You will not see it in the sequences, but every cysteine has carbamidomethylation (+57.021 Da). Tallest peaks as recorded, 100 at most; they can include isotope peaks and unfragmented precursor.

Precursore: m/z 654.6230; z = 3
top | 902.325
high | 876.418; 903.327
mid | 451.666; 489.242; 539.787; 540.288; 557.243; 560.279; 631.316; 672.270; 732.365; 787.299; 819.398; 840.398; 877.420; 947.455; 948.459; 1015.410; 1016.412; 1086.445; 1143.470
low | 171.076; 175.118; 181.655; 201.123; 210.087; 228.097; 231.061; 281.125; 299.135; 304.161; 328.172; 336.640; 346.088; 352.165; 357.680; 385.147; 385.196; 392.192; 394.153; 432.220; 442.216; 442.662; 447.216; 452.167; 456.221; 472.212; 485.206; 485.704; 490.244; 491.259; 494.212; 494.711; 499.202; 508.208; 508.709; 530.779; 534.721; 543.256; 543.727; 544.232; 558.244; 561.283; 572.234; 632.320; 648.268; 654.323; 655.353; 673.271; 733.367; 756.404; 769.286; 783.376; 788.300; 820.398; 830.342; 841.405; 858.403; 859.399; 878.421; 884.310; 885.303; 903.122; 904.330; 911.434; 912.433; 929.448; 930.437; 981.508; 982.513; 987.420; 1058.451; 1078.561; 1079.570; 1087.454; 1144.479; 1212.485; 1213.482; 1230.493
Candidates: {"RGGGGGDDDDIAGSTAAGQER": "very strong"}
PTMs: none
Chemical formula: C74H120N28O35
Error: +0.0 ppm
Share of listed intensity explained: 84%
Bonds covered: 17 of 20
Protein: Prokaryotic ubiquitin-like protein Pup (pup, P9WHN5)
Protein positions: 8-28
Protein's organism: Mycobacterium tuberculosis
Neutral mass: 1960.847 Da
Order not shown by the fragments: R1-G4
Assigned peaks: y1 (175.118), y2 (304.161), y3 (432.220), y4 (489.242), y5 (560.279), y6 (631.316), y7 (732.365), y8 (819.398), y9 (876.418), y10 (947.455), b4 (328.172), b5 (385.196), b6 (442.216), b7 (557.243), b8 (672.270), b8^2+ (336.640), b9 (787.299), b9^2+ (394.153), b10 (902.325), b10^2+ (451.666), b11 (1015.410), b11^2+ (508.208), b12 (1086.445), b12^2+ (543.727), b13 (1143.470), b13^2+ (572.234), b14 (1230.493), y4-NH3 (472.212), y5-NH3 (543.256), y7-H2O^2+ (357.680), y9-H2O (858.403), y10-H2O (929.448), y10-NH3 (930.437), b9-H2O (769.286), b9-H2O^2+ (385.147), b10-H2O (884.310), b10-NH3 (885.303), b10-H2O^2+ (442.662), b11-H2O^2+ (499.202), b12-H2O^2+ (534.721), b14-H2O (1212.485), a11 (987.420), a12 (1058.451), int(DD) (231.061), int(DDD) (346.088), b10^2+ isotope (452.167), y4 isotope (490.244), b11^2+ isotope (508.709), b12^2+ isotope (544.232), b7 isotope (558.244), y5 isotope (561.283), y6 isotope (632.320), b8 isotope (673.271), y7 isotope (733.367), b9 isotope (788.300), y8 isotope (820.398), y9-H2O isotope (859.399), y9 isotope (877.420), y9 2nd isotope (878.421), b10 isotope (903.327), b10 2nd isotope (904.330), y10 isotope (948.459), b11 isotope (1016.412), b12 isotope (1087.454), b13 isotope (1144.479), b14-H2O isotope (1213.482)

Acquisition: The sample is from Mycobacterium tuberculosis H37Rv. Proteolysis: trypsin. The mass spectrometer used for acquisition was Orbitrap Eclipse.